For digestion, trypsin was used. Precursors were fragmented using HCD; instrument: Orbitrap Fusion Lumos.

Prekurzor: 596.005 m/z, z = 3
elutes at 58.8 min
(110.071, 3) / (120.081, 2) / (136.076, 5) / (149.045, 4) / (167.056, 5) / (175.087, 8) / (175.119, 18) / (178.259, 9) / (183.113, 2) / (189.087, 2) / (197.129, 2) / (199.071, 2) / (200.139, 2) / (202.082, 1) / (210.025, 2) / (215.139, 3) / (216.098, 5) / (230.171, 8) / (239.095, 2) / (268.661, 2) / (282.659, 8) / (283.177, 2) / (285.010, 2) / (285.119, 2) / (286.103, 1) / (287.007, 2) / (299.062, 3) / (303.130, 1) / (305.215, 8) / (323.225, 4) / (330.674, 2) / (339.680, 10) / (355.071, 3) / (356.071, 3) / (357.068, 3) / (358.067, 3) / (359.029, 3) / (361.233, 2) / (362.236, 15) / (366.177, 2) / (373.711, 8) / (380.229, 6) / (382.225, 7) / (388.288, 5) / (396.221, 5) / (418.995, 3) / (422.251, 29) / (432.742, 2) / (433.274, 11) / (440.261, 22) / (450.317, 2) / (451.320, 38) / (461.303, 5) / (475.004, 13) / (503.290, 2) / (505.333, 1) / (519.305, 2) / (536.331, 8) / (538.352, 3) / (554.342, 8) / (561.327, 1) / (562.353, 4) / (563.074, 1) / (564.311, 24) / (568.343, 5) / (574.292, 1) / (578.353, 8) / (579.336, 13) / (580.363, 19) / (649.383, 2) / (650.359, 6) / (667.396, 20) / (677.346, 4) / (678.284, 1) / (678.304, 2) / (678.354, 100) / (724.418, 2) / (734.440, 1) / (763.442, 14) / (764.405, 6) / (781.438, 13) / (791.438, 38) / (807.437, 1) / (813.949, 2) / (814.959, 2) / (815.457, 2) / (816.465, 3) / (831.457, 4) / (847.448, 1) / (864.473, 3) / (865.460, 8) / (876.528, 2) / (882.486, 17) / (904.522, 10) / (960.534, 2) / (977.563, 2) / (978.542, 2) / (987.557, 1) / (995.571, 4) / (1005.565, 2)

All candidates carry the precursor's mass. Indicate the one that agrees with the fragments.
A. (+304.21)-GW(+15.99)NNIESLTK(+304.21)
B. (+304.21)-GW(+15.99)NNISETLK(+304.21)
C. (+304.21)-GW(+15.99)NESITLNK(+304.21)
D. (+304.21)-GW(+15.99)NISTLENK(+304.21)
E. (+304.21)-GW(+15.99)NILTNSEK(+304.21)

Answer: E, (+304.21)-GW(+15.99)NILTNSEK(+304.21).

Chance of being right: 90%
Matched peaks: 678.354: b3 | 791.438: b4 | 451.320: y1 | 564.311: b2 | 667.396: y3 | 580.363: y2 | 882.486: y5 | 362.236: b1 | 763.442: a4 | 781.438: y4 | 904.522: b5 | 305.215: tag ion | 865.460: y5-NH3 | 650.359: a3 | 764.405: y4-NH3 | 216.098: internal TN | 995.571: y6 | 562.353: y2-H2O | 864.473: y5-H2O | 215.139: internal LT | 432.742: y5-H2O++ | 649.383: y3-H2O | 977.563: y6-H2O | 285.119: internal TNS-H2O | 978.542: y6-NH3 | 197.129: internal LT-H2O | 1005.565: b6 | 876.528: a5 | 303.130: internal TNS | 987.557: b6-H2O | 202.082: internal NS